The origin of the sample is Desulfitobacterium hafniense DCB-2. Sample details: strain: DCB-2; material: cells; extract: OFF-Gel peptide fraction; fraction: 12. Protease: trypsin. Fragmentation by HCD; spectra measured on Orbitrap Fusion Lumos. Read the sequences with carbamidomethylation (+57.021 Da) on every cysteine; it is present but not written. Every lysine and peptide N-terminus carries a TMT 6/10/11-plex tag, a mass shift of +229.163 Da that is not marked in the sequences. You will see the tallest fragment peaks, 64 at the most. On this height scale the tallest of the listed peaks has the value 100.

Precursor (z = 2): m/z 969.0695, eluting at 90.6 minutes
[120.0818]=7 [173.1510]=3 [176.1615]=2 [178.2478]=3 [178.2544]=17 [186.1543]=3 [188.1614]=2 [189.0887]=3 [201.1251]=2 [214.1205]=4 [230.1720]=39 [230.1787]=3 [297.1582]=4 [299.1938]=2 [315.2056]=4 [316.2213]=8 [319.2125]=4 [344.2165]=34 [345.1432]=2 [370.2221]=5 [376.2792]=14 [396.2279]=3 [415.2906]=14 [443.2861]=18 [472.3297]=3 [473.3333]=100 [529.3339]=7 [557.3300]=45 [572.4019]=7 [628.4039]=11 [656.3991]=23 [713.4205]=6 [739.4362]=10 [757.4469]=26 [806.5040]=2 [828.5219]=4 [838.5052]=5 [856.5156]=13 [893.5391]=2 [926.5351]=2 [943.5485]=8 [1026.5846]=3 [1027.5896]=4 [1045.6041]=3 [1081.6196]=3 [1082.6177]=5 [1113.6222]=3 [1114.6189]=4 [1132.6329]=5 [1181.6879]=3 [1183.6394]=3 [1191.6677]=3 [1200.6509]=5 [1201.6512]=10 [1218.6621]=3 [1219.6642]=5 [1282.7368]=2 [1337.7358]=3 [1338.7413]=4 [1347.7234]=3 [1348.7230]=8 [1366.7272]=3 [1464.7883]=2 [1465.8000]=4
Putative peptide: NVNVTVSTSSFVPK
Probability correct: 99%
Chemical formula: C81[13C]8H147N19[15N]2O26
Monoisotopic mass: 1936.1035 Da
Precursor error: +10.8 ppm
Matched intensity: 77%
Protein match: Radical SAM domain protein (Dhaf_4341, B8FUS6)
Location: 447-460
Measured neutral mass: 1936.124 Da
Order taken from the database: none
Fragment matches:
y1	376.2792
y2	473.3333
y3	572.4019
y5	806.5040
y6	893.5391
y8	1081.6196
b1	344.2165
b2	443.2861
b3	557.3300
b4	656.3991
b5	757.4469
b6	856.5156
b7	943.5485
b10	1218.6621
b5-H2O	739.4362
b6-H2O	838.5052
b8-H2O	1026.5846
b9-H2O	1113.6222
b10-H2O	1200.6509
b11-H2O	1347.7234
a1	316.2213
a2	415.2906
a3	529.3339
a4	628.4039
a6	828.5219
internal ST	189.0887
internal VT	201.1251
internal VN	214.1205
F immonium	120.0818
intact tag	230.1720
b8-H2O iso1	1027.5896
b9-H2O iso1	1114.6189
b10 iso1	1219.6642